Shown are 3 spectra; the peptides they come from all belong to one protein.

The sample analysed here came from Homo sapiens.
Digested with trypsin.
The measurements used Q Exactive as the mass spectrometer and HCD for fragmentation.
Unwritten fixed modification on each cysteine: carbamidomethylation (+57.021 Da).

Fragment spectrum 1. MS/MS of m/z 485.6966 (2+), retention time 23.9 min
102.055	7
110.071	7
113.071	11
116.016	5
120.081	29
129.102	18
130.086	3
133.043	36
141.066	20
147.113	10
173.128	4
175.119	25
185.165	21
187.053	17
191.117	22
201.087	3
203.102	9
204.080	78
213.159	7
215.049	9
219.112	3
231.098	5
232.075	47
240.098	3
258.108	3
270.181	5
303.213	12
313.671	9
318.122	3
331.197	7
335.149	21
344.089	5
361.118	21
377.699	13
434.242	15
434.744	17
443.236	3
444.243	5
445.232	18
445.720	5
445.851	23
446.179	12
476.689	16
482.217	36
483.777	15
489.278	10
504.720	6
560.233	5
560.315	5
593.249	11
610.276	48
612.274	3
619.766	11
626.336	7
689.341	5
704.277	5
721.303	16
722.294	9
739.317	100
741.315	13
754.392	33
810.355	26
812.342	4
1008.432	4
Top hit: CAEQFCR, 0.99
Assignments: 175.119 = y(1)+; 335.149 = y(2)+; 482.217 = y(3)+; 610.276 = y(4)+; 739.317 = y(5)+; 810.355 = y(6)+; 232.075 = b(2)+; 361.118 = b(3)+; 318.122 = y(2)-NH3+; 593.249 = y(4)-NH3+; 721.303 = y(5)-H2O+; 722.294 = y(5)-NH3+; 133.043 = a(1)+; 204.080 = a(2)+; 476.689 = precursor-H2O++; 201.087 = AE internal; 240.098 = EQ-H2O internal; 258.108 = EQ internal; 102.055 = imm E; 120.081 = imm F

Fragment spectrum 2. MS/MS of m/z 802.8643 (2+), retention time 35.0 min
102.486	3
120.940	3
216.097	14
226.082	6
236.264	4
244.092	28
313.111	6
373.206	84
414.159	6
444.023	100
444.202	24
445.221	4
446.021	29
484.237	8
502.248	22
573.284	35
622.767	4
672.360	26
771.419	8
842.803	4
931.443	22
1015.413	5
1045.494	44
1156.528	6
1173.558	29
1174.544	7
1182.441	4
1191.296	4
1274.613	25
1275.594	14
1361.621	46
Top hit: NESTQNCVVAEPEK, 0.99
Assignments: 373.206 = y(3)+; 502.248 = y(4)+; 573.284 = y(5)+; 672.360 = y(6)+; 771.419 = y(7)+; 931.443 = y(8)+; 1045.494 = y(9)+; 1173.558 = y(10)+; 1274.613 = y(11)+; 1361.621 = y(12)+; 244.092 = b(2)+; 484.237 = y(4)-H2O+; 1156.528 = y(10)-NH3+; 226.082 = b(2)-H2O+; 313.111 = b(3)-H2O+; 414.159 = b(4)-H2O+; 1015.413 = b(9)-NH3+; 216.097 = a(2)+

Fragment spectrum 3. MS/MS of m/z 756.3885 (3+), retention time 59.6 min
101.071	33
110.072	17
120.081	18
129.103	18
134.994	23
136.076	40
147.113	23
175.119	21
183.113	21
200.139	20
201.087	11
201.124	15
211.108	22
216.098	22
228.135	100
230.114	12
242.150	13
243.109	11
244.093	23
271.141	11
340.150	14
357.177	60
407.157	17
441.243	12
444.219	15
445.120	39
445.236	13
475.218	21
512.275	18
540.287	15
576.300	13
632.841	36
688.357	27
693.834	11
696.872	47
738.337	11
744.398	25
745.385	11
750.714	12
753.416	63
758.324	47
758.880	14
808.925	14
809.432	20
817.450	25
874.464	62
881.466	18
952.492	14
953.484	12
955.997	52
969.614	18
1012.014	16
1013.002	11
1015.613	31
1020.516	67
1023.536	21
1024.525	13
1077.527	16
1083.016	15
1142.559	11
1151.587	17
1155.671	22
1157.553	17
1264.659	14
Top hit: LNEYNQLQLQAAHAQEQIR, 0.99
Assignments: 175.119 = y(1)+; 744.398 = y(6)+; 881.466 = y(7)+; 952.492 = y(8)+; 1023.536 = y(9)+; 512.275 = y(9)++; 1151.587 = y(10)+; 576.300 = y(10)++; 1264.659 = y(11)+; 632.841 = y(11)++; 696.872 = y(12)++; 753.416 = y(13)++; 817.450 = y(14)++; 874.464 = y(15)++; 955.997 = y(16)++; 1020.516 = y(17)++; 1077.527 = y(18)++; 228.135 = b(2)+; 357.177 = b(3)+; 688.357 = y(12)-NH3++; 808.925 = y(14)-NH3++; 1012.014 = y(17)-NH3++; 211.108 = b(2)-NH3+; 340.150 = b(3)-NH3+; 200.139 = a(2)+; 750.714 = precursor-NH3+++; 216.098 = NE-CO internal; 242.150 = QL internal; 243.109 = NQ internal; 244.093 = NE internal; 271.141 = QAA internal; 407.157 = NEY internal; 441.243 = QLQA internal; 101.071 = imm Q; 110.072 = imm H; 136.076 = imm Y; 809.432 = y(14)-NH3++ isotope

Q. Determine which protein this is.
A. Alpha-S1-casein (CSN1S1, P47710).

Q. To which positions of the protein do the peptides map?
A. NESTQNCVVAEPEK (69-82), CAEQFCR (99-105), LNEYNQLQLQAAHAQEQIR (106-124).

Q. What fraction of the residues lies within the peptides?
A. They account for 40 of the protein's 185 residues (22%).